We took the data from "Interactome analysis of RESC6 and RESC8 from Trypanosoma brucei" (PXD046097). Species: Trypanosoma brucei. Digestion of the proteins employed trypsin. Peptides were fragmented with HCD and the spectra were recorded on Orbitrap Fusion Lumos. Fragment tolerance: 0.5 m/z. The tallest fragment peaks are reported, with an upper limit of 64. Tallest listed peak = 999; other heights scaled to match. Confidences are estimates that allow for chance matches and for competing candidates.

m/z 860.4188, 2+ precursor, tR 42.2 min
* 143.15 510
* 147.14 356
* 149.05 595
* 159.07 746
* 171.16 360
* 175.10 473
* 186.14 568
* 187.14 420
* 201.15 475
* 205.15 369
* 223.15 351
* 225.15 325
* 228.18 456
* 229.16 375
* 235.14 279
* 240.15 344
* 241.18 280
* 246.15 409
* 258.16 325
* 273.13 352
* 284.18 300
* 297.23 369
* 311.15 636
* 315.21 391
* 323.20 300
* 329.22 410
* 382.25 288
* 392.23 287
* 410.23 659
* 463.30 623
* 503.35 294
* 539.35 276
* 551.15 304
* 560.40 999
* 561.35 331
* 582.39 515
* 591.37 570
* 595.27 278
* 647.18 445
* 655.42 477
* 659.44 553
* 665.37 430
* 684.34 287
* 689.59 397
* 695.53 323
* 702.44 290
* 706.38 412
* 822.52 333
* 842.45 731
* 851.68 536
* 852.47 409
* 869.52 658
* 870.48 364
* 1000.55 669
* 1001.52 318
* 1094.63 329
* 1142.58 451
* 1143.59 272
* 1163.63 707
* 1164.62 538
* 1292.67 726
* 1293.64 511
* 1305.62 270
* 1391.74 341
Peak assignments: 143.15 (a2), 147.14 (y1), 171.16 (b2), 228.18 (b3), 329.22 (b4), 463.30 (y4), 539.35 (b6-H2O), 582.39 (y9^2), 591.37 (y5), 702.44 (b7-H2O), 706.38 (y6), 851.68 (p-H2O^2), 869.52 (y7), 870.48 (y7 isotope), 1000.55 (y8), 1001.52 (y8 isotope), 1163.63 (y9), 1164.62 (y9 isotope), 1292.67 (y10), 1293.64 (y10 isotope), 1391.74 (y11)
Best match: GLGTVEYMYDKSTQK 99%
Modified residues: none; Protein match: Acetyl-CoA carboxylase, putative (Tb08.10K10.720, Q57YR7); Order not shown by the fragments: G1-L2, S12-Q14